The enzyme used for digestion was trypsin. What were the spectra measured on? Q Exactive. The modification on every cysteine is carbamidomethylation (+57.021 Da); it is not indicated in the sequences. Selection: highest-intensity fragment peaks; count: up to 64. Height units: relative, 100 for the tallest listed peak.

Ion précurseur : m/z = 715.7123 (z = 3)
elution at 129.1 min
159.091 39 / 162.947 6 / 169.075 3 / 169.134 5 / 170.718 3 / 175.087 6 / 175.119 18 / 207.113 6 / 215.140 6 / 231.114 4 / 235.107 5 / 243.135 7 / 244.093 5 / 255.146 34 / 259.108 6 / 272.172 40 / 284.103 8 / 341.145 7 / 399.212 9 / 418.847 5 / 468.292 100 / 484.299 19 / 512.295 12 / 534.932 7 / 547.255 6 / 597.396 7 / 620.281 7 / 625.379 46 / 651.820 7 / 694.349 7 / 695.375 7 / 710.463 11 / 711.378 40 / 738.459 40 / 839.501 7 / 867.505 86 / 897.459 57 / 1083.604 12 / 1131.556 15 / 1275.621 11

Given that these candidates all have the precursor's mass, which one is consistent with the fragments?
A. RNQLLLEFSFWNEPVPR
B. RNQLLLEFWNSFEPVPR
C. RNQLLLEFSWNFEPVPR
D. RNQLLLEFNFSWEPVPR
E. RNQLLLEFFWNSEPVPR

RNQLLLEFSFWNEPVPR, option A. Matched b and y fragment ions: 11 for A, 9 for B, 9 for C, 9 for D and 9 for E.

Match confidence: 99%
Identified fragments:
468.292 y4
867.505 b7
897.459 y7
625.379 b5
272.172 y2
711.378 y6
738.459 b6
159.091 imm. W
255.146 y2-NH3
484.299 a4
175.119 y1
1131.556 y9
512.295 b4
1083.604 b9-H2O
710.463 a6
399.212 b3
243.135 LE internal
341.145 NEP internal
694.349 y6-NH3
215.140 LE-CO internal
207.113 FS-CO internal
235.107 FS internal
244.093 NE internal